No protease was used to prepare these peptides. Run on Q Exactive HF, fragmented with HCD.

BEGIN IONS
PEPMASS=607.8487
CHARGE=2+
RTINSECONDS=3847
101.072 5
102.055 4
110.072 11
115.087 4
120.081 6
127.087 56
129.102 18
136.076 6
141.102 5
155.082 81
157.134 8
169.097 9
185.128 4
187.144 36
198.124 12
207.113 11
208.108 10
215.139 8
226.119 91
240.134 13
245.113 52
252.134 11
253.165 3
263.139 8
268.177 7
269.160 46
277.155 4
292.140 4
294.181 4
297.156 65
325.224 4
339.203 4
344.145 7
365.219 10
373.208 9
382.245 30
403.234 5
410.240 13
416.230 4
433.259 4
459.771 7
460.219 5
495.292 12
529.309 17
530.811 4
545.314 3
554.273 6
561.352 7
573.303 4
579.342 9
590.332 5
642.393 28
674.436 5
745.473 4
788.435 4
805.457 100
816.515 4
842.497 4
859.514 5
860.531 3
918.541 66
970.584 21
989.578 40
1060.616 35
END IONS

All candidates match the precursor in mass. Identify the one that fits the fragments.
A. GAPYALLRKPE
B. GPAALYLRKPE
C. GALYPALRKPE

The answer is B, GPAALYLRKPE.

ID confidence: confident, 99%
Matched peaks: 245.113 -> y2, 373.208 -> y3, 529.309 -> y4, 642.393 -> y5, 805.457 -> y6, 403.234 -> y6++, 918.541 -> y7, 459.771 -> y7++, 989.578 -> y8, 495.292 -> y8++, 1060.616 -> y9, 530.811 -> y9++, 579.342 -> y10++, 155.082 -> b2, 226.119 -> b3, 297.156 -> b4, 410.240 -> b5, 573.303 -> b6, 970.584 -> b9, 788.435 -> y6-NH3, 208.108 -> b3-H2O, 127.087 -> a2, 198.124 -> a3, 269.160 -> a4, 382.245 -> a5, 141.102 -> internal PA-CO, 157.134 -> internal AL-CO, 169.097 -> internal PA, 185.128 -> internal AL, 240.134 -> internal PAA, 277.155 -> internal LY, 433.259 -> internal YLR, 561.352 -> internal YLRK, 102.055 -> E immonium, 136.076 -> Y immonium